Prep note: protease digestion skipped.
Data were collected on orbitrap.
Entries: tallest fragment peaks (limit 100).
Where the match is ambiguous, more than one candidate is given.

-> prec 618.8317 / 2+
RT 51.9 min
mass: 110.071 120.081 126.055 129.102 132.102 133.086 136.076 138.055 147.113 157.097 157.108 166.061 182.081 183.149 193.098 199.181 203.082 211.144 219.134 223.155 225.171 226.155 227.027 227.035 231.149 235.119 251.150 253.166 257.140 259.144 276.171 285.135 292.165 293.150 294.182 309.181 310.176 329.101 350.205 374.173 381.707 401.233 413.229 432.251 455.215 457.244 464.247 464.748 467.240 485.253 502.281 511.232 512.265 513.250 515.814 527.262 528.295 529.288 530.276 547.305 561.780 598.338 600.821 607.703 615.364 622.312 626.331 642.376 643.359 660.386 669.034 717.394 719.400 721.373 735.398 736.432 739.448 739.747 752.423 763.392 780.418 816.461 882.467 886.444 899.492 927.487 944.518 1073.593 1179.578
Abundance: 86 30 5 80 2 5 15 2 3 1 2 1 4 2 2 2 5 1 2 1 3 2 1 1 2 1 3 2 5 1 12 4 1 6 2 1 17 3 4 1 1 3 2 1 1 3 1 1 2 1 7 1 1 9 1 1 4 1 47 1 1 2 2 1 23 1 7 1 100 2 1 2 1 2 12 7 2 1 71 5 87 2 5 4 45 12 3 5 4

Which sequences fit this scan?
* RLMELHFKY, 99%

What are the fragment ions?
m/z 643.359: b5
m/z 780.418: b6
m/z 110.071: Imm-H
m/z 752.423: a6
m/z 530.276: b4
m/z 899.492: a7
m/z 120.081: Imm-F
m/z 615.364: a5
m/z 310.176: y2
m/z 136.076: Imm-Y
m/z 927.487: b7
m/z 276.171: internal-FK
m/z 513.250: b4-NH3
m/z 626.331: b5-NH3
m/z 502.281: a4
m/z 293.150: y2-NH3
m/z 763.392: b6-NH3
m/z 257.140: internal-HF-CO
m/z 285.135: internal-HF
m/z 528.295: b8^2
m/z 182.081: y1
m/z 457.244: y3
m/z 251.150: internal-LH
m/z 401.233: b3
m/z 253.166: b2-NH3
m/z 413.229: internal-HFK
m/z 292.165: y2-H2O
m/z 512.265: b4-H2O
m/z 374.173: internal-LME
m/z 527.262: internal-ELHF
m/z 464.247: b7^2
m/z 511.232: internal-MELH
m/z 381.707: b6-H2O^2
m/z 223.155: internal-LH-CO

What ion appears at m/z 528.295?
It is b8^2 at m/z 528.295: the first 8 residues (RLMELHFK), charge 2+.

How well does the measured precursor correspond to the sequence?
The m/z should be 618.8315 in theory, so the error is +0.3 ppm.

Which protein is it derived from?
Beta-catenin-like protein 1 (CTNNBL1, Q8WYA6), residues 440 to 448.